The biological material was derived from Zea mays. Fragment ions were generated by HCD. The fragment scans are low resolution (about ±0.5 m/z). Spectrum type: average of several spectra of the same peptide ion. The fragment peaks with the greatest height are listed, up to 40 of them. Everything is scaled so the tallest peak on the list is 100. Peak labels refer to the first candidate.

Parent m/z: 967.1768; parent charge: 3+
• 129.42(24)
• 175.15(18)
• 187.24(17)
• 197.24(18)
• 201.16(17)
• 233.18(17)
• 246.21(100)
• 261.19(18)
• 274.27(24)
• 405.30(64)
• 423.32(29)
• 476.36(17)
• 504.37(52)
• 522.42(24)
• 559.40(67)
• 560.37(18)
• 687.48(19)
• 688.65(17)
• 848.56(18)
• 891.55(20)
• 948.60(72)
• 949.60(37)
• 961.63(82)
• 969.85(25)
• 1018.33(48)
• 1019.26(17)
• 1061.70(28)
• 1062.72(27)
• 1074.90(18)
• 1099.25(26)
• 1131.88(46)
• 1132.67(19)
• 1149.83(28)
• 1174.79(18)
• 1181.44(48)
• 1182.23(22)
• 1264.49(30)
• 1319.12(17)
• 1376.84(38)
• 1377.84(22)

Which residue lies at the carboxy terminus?
Arginine, i.e. R.

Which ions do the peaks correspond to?
175.15: y1
246.21: y2
559.40: y5
687.48: y6
891.55: y8
948.60: y9
1061.70: y10
1174.79: y11
1376.84: y13
1018.33: y19(2+)
1074.90: y20(2+)
1131.88: y21(2+)
1181.44: y22(2+)
423.32: b4-NH3
522.42: b5-NH3
848.56: b8-NH3
961.63: p-H2O(3+)
560.37: y5+i
949.60: y9+i
1377.84: y13+i

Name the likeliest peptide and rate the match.
QPLTVVNLSQQSDISDLLGGFKPTDAR
Certainty: very high, 99%
Other contenders: none found

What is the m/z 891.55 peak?
What appears at m/z 891.55 is y8, namely the last 8 residues (GFKPTDAR), charge 1+.

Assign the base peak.
That's y2 at m/z 246.21, in other words the last 2 residues (AR), charge 1+.

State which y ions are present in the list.
y1, y2, y5, y6, y8, y9, y10, y11, y13, y19, y20, y21 and y22.